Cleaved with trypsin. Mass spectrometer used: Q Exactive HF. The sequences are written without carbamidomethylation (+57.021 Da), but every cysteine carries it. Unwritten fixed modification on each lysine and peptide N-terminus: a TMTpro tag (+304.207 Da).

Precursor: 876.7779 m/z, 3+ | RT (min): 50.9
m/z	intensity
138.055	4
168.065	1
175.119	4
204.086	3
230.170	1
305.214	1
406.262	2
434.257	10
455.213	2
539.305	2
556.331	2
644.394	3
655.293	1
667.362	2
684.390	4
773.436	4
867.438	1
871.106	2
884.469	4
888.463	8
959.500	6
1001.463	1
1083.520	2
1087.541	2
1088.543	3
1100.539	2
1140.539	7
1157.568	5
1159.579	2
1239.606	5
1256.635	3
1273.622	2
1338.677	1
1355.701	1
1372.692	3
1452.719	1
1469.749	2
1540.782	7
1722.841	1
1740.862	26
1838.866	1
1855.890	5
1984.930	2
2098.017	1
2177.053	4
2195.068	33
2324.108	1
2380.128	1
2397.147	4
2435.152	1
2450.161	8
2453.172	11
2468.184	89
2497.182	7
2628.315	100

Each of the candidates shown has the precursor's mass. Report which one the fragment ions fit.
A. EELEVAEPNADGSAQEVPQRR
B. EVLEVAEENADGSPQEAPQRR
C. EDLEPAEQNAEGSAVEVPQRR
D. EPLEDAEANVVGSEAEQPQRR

Answer: D, EPLEDAEANVVGSEAEQPQRR. b and y ions that find a matching peak: 4 for A, 5 for B, 9 for C and 24 for D.

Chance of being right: 0.99
What each peak is:
* 175.119 = y1
* 305.214 = intact tag
* 406.262 = a1
* 434.257 = b1
* 455.213 = internal PLED
* 539.305 = y4-NH3
* 556.331 = y4
* 644.394 = b3
* 655.293 = internal PLEDAE
* 667.362 = y5-NH3
* 684.390 = y5
* 773.436 = b4
* 867.438 = y7-NH3
* 871.106 = parent-NH3+++
* 884.469 = y7
* 888.463 = b5
* 959.500 = b6
* 1083.520 = y9-NH3
* 1088.543 = b7
* 1100.539 = y9
* 1140.539 = y10-NH3
* 1157.568 = y10
* 1159.579 = b8
* 1239.606 = y11-NH3
* 1256.635 = y11
* 1273.622 = b9
* 1338.677 = y12-NH3
* 1355.701 = y12
* 1372.692 = b10
* 1452.719 = y13-NH3
* 1469.749 = y13
* 1540.782 = y14
* 1722.841 = y16-H2O
* 1740.862 = y16
* 1838.866 = y17-NH3
* 1855.890 = y17
* 1984.930 = y18
* 2098.017 = y19
* 2177.053 = y20-H2O
* 2195.068 = y20
* 2628.315 = parent